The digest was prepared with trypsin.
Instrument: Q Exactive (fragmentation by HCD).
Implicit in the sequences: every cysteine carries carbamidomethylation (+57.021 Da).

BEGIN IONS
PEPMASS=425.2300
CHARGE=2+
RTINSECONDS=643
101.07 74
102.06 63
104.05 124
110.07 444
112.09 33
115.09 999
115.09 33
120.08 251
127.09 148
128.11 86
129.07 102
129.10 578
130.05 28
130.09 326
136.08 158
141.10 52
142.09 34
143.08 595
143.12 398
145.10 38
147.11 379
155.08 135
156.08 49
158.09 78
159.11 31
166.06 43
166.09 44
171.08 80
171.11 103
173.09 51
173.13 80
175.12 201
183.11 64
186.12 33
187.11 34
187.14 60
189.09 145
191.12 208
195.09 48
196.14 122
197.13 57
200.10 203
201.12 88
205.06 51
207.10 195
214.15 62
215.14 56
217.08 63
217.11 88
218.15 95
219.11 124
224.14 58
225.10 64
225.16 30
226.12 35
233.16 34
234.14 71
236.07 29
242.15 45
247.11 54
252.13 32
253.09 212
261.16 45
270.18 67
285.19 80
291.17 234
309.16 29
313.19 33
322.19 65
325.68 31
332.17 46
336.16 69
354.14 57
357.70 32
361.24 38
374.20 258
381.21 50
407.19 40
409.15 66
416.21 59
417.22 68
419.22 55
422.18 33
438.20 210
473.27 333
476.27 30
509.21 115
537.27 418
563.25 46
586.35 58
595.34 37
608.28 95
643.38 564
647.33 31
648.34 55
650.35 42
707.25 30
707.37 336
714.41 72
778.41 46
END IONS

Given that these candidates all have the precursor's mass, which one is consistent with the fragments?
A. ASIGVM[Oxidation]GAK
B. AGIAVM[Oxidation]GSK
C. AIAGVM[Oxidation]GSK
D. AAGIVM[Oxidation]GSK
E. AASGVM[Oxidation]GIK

AAGIVM[Oxidation]GSK, labeled D. In terms of matched b and y ions, the counts are 3 for A, 9 for B, 7 for C, 12 for D and 4 for E.

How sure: very high
Peak annotations: {"immonium M": 104.05, "a2": 115.09, "y1-18": 129.10, "y1-17": 130.09, "b2": 143.08, "y1": 147.11, "b3": 200.10, "y2": 234.14, "int. AGI": 242.15, "int. GIV": 270.18, "a4": 285.19, "y3": 291.17, "b4": 313.19, "y6^2": 325.68, "y4-64": 374.20, "int. GIVM[Oxidation]": 417.22, "y4": 438.20, "y5-64": 473.27, "y5": 537.27, "y6-64": 586.35, "y7-64": 643.38, "y6": 650.35, "y7": 707.37, "y8-64": 714.41, "y8": 778.41}